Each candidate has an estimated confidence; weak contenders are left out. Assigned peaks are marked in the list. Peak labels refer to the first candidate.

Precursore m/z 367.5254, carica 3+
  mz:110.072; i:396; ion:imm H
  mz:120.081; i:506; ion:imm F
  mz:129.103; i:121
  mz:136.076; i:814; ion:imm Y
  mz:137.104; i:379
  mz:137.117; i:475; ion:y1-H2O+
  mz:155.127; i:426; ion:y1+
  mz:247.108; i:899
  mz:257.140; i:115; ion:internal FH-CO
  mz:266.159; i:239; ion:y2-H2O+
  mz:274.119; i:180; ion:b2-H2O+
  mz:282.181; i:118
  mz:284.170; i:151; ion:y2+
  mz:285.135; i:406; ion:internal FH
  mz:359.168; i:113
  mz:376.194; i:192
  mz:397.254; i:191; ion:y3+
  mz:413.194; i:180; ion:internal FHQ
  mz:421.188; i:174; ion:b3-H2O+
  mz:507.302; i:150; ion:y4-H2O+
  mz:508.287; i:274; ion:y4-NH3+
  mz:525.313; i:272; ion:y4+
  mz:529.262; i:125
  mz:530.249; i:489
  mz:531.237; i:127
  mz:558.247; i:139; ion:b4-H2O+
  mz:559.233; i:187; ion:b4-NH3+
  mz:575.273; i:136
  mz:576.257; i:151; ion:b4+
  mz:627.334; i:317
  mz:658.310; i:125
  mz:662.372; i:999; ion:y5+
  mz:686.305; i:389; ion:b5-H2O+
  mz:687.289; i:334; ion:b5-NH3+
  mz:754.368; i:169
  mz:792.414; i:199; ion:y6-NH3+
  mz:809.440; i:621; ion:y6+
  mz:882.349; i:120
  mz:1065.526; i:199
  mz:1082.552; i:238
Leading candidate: QYFHQLEK[+8.0142]
Conf.: very high
Modified residues: a heavy SILAC label on K8 | Chemical formula: C45[13C]6H73N11[15N]2O14 | Calculated monoisotopic mass: 1099.5542 Da | Mass error: +0.2 ppm | Bonds covered: 6 of 7 | Source protein: Leucine-rich PPR motif-containing protein, mitochondrial (LRPPRC, P42704) | Species: Homo sapiens

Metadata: Organism: Homo sapiens. The sample: strain: Jurkat T cells with heavy-labelled Raji B cells; material: PD-1-OST affinity-purified complexes from cell lysate; extract: Strep-Tactin affinity purification. Digest: trypsin. Acquired on Orbitrap Fusion Lumos. Processing: isotope clusters collapsed and converted to charge 1; other peaks left as measured.